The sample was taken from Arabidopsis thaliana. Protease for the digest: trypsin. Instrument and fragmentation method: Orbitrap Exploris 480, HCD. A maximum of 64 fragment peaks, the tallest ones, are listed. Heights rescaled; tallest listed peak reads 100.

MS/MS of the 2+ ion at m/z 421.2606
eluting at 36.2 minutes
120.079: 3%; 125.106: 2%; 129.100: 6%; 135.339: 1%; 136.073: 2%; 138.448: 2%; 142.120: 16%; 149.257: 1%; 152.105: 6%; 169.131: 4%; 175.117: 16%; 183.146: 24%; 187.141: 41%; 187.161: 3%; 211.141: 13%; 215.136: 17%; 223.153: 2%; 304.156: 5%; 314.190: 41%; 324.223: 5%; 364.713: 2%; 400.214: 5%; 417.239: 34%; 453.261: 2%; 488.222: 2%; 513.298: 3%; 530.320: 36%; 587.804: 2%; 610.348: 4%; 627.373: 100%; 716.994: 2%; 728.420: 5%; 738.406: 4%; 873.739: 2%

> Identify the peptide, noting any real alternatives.
ITPLLER
Reliability: firm, 99%

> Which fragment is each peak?
ion	m/z
y1	175.117
PL-CO internal	183.146
a2	187.141
PL internal	211.141
b2	215.136
y2	304.156
y5 2+	314.190
PLL internal	324.223
y6 2+	364.713
y3-NH3	400.214
y3	417.239
PLLE internal	453.261
y4-NH3	513.298
y4	530.320
y5-NH3	610.348
y5	627.373
y6	728.420

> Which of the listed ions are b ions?
b2.

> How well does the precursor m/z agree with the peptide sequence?
Error in ppm: -0.3 (calculated m/z 421.2607).